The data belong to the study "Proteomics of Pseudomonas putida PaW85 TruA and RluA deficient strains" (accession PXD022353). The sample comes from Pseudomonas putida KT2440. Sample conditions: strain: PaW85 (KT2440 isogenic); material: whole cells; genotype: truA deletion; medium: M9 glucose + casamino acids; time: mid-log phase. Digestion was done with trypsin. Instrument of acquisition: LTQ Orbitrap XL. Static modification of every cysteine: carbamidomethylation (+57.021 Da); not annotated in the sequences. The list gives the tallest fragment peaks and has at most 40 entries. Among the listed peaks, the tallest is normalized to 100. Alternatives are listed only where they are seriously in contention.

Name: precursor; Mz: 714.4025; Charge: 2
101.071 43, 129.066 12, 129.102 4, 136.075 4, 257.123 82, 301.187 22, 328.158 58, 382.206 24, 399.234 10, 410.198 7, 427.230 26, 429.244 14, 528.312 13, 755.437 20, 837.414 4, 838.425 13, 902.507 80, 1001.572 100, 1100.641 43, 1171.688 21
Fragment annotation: 301.187 y3; 429.244 y4; 528.312 y5; 755.437 y7; 902.507 y8; 1001.572 y9; 1100.641 y10; 1171.688 y11; 129.066 b2; 257.123 b3; 328.158 b4; 427.230 b5; 129.102 y1-H2O; 410.198 b5-NH3; 101.071 a2; 399.234 a5; 382.206 internal VQGP
ID: AGQAVVFNIVQGPK - 0.99
Chemical formula: C65H106N18O18; Monoisotopic mass: 1426.7932 Da; Error: -2.0 ppm; Explained intensity: 97%; Backbone bonds with an ion: 9 of 13; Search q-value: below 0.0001; Source protein: Cold shock-like protein CspD (cspD, Q88FS3); Position in protein: 44-57; Taxon: Pseudomonas putida; Observed mass: 1426.790 Da; Order taken from the database: A1-G2, N8-I9, G12-K14